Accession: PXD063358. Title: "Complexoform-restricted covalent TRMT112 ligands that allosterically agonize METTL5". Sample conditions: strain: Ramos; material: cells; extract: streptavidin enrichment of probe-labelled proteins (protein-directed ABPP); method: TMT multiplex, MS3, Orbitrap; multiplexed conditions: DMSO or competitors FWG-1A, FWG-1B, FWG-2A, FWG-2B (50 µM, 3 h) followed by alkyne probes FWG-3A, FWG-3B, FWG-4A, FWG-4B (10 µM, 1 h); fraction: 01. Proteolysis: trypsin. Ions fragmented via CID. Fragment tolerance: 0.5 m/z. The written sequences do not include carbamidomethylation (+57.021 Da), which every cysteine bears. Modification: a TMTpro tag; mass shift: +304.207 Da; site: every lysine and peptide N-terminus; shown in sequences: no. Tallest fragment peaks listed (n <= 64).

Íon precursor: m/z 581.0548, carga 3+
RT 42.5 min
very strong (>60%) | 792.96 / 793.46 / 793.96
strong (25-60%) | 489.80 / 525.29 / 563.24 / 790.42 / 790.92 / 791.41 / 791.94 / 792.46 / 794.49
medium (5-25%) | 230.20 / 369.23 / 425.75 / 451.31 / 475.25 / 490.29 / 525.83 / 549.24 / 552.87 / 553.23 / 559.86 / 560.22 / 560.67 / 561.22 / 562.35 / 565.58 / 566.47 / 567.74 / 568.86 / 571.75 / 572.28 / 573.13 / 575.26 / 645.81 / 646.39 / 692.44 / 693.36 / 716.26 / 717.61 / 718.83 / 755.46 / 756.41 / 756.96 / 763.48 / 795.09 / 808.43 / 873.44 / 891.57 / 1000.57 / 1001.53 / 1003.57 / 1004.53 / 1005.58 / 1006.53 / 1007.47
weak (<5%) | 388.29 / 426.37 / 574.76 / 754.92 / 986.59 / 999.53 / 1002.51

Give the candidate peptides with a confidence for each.
  KIQALQK | 0.85
  KLQALQK | 0.10
The I/L forms fit the peaks equally well.

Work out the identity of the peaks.
y1 451.31, y3 692.44, y4 763.48, y5 891.57, y6 1004.53, b1(2+) 369.23, b2(2+) 425.75, b3(2+) 489.80, b4(2+) 525.29, b6(2+) 645.81, y2-NH3 562.35, precursor-H2O(3+) 575.26, y3 13C 693.36

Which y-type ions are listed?
y1, y3, y4, y5 and y6.

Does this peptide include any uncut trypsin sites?
1 left uncut: after K1.

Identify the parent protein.
Coiled-coil domain-containing protein 6 (CCDC6, Q16204), residues 119 to 125 (not unique: other genes encoding it, 1).